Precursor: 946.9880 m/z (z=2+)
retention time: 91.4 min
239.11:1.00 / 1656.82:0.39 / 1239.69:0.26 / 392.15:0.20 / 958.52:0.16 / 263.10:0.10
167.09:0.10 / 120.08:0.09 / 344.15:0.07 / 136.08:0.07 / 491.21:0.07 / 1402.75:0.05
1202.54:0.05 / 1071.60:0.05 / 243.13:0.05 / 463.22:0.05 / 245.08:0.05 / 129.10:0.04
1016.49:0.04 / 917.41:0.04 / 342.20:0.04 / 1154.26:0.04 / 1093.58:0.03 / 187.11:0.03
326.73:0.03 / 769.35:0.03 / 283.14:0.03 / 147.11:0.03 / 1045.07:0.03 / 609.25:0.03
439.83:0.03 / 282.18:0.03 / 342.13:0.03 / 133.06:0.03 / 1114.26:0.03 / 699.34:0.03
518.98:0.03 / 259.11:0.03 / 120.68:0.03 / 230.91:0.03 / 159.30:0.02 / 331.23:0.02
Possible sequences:
- FDEVYPALPSDVQTAIK [confident, 99%]
Molecular formula: C87H133N19O28
Bond coverage: 7 of 16
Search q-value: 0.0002
From protein: Importin-5 (IPO5, O00410)
Precursor neutral mass: 1891.961 Da
Stretches of unproven order: F1-D2, P6-A7, P9-I16
Interpreted peaks:
ion	m/z
y12	1239.69
b3	392.15
y9	958.52
b2	263.10
F immonium	120.08
int. DEV	344.15
Y immonium	136.08
b4	491.21
y13	1402.75
y10	1071.60
a4	463.22
y1-H2O	129.10
y1	147.11
int. PAL	282.18

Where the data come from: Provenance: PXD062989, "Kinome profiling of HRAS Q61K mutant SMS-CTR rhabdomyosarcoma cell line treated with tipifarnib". Species sampled: Homo sapiens. Recorded for this sample: strain: SMS-CTR; material: rhabdomyosarcoma cell line; genotype: HRAS Q61K mutant; extract: multiplexed kinase inhibitor bead enrichment. Proteolysis: trypsin. Instrument = Q Exactive HF; fragmentation = HCD.